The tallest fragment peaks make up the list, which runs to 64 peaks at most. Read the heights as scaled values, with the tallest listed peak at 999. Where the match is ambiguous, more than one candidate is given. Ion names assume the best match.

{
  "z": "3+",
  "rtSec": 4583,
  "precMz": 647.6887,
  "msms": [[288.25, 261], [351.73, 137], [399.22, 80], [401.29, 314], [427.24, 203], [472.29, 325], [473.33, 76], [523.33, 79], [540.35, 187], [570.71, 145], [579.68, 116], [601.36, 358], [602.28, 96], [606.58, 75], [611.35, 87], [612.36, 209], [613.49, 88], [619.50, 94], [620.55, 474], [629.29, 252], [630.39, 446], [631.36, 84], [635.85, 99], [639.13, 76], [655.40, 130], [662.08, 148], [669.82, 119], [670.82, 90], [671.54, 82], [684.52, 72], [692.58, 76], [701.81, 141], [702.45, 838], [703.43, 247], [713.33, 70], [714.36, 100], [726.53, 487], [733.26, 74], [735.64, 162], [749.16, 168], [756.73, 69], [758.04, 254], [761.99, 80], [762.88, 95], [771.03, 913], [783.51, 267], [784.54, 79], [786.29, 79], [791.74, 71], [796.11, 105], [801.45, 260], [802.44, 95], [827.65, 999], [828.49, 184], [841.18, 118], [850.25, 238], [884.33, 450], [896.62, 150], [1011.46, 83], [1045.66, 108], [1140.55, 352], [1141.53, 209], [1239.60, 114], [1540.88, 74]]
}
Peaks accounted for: 288.25 (y2), 401.29 (y3), 472.29 (y4), 601.36 (y5), 702.45 (y6), 351.73 (y6²⁺), 801.45 (y7), 1045.66 (y9), 579.68 (y10²⁺), 701.81 (y13²⁺), 758.04 (y14²⁺), 850.25 (y16²⁺), 427.24 (b4), 540.35 (b5), 655.40 (b6), 896.62 (b9), 1011.46 (b10), 1140.55 (b11), 1239.60 (b12), 620.55 (b12²⁺), 735.64 (b14²⁺), 1540.88 (b15), 771.03 (b15²⁺), 827.65 (b16²⁺), 884.33 (b17²⁺), 606.58 (y11-H2O²⁺), 692.58 (y13-H2O²⁺), 841.18 (y16-H2O²⁺), 611.35 (b12-H2O²⁺), 662.08 (b13-H2O²⁺), 726.53 (b14-H2O²⁺), 761.99 (b15-H2O²⁺), 399.22 (a4), 783.51 (b8 or y7-H2O), 473.33 (y4+i), 602.28 (y5+i), 703.43 (y6+i), 802.44 (y7+i), 1141.53 (b11+i)
Proposed peptide: LEAILDGALDEVTEALLR (firm)
Mods: none
Explained intensity: 76%
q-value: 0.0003

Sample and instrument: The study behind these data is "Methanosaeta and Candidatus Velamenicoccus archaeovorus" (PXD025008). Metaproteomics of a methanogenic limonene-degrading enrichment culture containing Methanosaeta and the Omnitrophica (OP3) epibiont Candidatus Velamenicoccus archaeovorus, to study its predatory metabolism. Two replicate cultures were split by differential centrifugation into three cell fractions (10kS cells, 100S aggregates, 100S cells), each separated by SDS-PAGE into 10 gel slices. Protease used: trypsin. Note that the data were acquired on LTQ Orbitrap Velos with CID fragmentation. The fragment scans are low resolution (about ±0.5 m/z).